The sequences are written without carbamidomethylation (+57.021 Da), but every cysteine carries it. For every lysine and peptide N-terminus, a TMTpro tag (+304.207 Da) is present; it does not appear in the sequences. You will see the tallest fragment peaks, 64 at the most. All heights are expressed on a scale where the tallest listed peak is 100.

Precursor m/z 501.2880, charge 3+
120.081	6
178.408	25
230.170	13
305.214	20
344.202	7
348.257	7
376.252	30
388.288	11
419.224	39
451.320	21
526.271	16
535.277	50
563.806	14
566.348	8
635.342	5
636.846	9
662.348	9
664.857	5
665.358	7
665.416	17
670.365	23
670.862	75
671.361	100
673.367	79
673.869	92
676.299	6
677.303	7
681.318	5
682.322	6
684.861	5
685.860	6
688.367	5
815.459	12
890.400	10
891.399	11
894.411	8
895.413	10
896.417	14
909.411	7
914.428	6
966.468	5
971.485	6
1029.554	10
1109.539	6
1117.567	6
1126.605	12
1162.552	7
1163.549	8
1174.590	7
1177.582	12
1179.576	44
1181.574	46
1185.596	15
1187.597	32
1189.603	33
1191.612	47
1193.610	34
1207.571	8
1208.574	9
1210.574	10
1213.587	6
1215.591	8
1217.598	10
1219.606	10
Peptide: APQVDVDK with a sodium ion in place of a proton (+21.982 Da) (unlocalised) (confidence 40%); or another sequence or form (confidence 60%)
Peak annotations:
120.081	6 none
178.408	25 none
230.170	13 none
305.214	20 intact tag
344.202	7 none
348.257	7 a1
376.252	30 b1
388.288	11 none
419.224	39 none
451.320	21 y1
526.271	16 none
535.277	50 none
563.806	14 y7^2+
566.348	8 y2
635.342	5 none
636.846	9 none
662.348	9 none
664.857	5 none
665.358	7 none
665.416	17 y3
670.365	23 none
670.862	75 none
671.361	100 none
673.367	79 none
673.869	92 none
676.299	6 none
677.303	7 none
681.318	5 none
682.322	6 none
684.861	5 none
685.860	6 none
688.367	5 none
815.459	12 none
890.400	10 none
891.399	11 none
894.411	8 none
895.413	10 none
896.417	14 none
909.411	7 none
914.428	6 none
966.468	5 none
971.485	6 none
1029.554	10 y6
1109.539	6 none
1117.567	6 none
1126.605	12 y7
1162.552	7 none
1163.549	8 none
1174.590	7 none
1177.582	12 none
1179.576	44 none
1181.574	46 none
1185.596	15 none
1187.597	32 none
1189.603	33 none
1191.612	47 none
1193.610	34 none
1207.571	8 none
1208.574	9 none
1210.574	10 none
1213.587	6 none
1215.591	8 none
1217.598	10 none
1219.606	10 none

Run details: The sample originates from Homo sapiens. Sample conditions: strain: HCT116; material: cell lysate; extract: soluble fraction after 48-58 °C heat gradient; multiplexed treatments: water control, O-acetyl-ADP-ribose, ADP-ribose, nicotinamide, NAD, AMP (1 mM each). Cleavage enzyme: trypsin. Run on Orbitrap Fusion Lumos, fragmented with HCD.